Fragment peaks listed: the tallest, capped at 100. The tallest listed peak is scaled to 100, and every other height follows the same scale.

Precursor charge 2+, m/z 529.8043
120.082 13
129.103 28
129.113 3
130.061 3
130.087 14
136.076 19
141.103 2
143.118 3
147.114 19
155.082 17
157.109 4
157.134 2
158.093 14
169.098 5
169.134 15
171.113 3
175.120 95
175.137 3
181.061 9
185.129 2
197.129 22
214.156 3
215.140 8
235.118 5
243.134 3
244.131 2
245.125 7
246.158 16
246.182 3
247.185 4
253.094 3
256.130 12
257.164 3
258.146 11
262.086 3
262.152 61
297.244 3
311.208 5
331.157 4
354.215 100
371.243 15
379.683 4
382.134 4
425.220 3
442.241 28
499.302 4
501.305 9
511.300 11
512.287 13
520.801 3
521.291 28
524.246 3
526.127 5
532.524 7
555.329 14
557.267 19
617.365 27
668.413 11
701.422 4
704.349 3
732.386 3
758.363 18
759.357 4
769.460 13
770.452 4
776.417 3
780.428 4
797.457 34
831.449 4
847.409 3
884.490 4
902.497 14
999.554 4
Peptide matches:
* RAVDLIESR: 0.99
Modifications: none
Monoisotopic mass: 1057.5880 Da
Error: +5.7 ppm
Explained intensity: 44%
Cleavages seen: 7 of 8
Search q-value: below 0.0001
Measured neutral mass: 1057.594 Da
Peak identities: y1 175.12; y2 262.15; b7 797.46; b4 442.24; p-NH3^2 521.29; y5 617.37; y1-NH3 158.09; b5 555.33; y8 902.50; a7 769.46; b6 668.41; internal-IE-CO 215.14; y2-NH3 245.13; b7-NH3 780.43; b8 884.49; y1-H2O 157.11; p-H2O^2 520.80; y6 732.39; internal-IE 243.13; a1 129.11; internal-AV 171.11; b4-NH3 425.22; internal-AV-CO 143.12; y4-NH3^2 244.13

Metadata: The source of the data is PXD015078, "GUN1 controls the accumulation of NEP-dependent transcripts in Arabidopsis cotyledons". Biological source: Arabidopsis thaliana. The sample: strain: Col-0; genotype: wild type; material: seedlings (cotyledons); treatment: none (no lincomycin); time: 6 days after sowing; extract: soluble protein fraction. The protease used was trypsin. What were the spectra measured on? Q Exactive.